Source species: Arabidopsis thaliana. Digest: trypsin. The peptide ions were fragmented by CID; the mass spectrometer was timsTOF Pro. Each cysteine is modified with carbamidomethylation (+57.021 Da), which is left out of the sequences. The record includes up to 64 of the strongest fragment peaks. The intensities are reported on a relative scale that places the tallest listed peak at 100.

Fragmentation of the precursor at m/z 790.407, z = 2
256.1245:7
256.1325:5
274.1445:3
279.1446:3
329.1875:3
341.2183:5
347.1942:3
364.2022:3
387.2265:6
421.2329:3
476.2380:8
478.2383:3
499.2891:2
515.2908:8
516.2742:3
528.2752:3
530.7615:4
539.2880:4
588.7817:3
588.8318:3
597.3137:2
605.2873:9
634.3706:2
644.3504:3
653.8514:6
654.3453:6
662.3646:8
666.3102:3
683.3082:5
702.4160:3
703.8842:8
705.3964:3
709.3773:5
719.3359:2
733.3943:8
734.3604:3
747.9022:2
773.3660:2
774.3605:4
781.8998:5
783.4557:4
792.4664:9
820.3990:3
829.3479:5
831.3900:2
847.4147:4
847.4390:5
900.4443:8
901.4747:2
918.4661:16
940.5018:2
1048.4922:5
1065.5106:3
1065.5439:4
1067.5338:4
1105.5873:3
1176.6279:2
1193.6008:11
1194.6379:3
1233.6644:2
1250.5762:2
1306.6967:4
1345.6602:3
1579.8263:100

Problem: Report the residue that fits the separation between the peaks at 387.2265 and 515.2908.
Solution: The gap equals 128.0643 and corresponds to glutamine (Q), which has a residue mass of 128.0586.

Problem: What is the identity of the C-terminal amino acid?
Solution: K, that is, lysine.

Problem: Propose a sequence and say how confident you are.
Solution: SSVIQFANKEEEAK
Probability correct: 99%

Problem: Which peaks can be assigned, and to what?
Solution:
m/z 347.19: y3 +EAK
m/z 476.24: y4 +E
m/z 605.29: y5 +E
m/z 847.41: y7 +NK
m/z 918.47: y8 +A
m/z 1065.51: y9 +F
m/z 1193.60: y10 +Q
m/z 1306.70: y11 +I
m/z 653.85: y11++
m/z 274.14: b3 +SSV
m/z 387.23: b4 +I
m/z 515.29: b5 +Q
m/z 662.36: b6 +F
m/z 733.39: b7 +A
m/z 847.44: b8 +N
m/z 329.19: y3-H2O
m/z 900.44: y8-H2O
m/z 1048.49: y9-NH3
m/z 588.78: y10-NH3++
m/z 256.13: b3-H2O
m/z 644.35: b6-H2O
m/z 1345.66: b12-NH3
m/z 705.40: a7
m/z 781.90: prec-NH3++

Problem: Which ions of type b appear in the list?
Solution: b3, b4, b5, b6, b7 and b8.